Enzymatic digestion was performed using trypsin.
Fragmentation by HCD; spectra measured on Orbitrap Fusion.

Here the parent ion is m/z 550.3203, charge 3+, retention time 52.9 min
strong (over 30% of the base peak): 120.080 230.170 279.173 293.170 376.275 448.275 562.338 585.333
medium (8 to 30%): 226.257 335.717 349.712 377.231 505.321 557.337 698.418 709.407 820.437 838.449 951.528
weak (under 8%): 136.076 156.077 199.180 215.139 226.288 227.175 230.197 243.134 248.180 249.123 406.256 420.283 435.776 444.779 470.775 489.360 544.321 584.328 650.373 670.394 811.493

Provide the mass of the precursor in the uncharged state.
Computed: 1647.939 Da. Method: (m/z − 1.00728) × 3.

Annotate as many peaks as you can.
376.275: y1
505.321: y2
562.338: y3
709.407: y4
838.449: y5
951.528: y6
448.275: b2
585.333: b3
293.170: b3 2+
698.418: b4
349.712: b4 2+
811.493: b5
406.256: b5 2+
470.775: b6 2+
820.437: y5-H2O
420.283: a2
557.337: a3
199.180: int. LL-CO
215.139: int. LE-CO
227.175: int. LL
243.134: int. LE
120.080: imm(F)
230.170: tag ion

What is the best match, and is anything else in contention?
(+229.16)-FAHLLEFGEK(+229.16) [0.99]

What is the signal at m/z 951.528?
That peak, m/z 951.528, is y6: the last 6 residues (LEFGEK), charge 1+.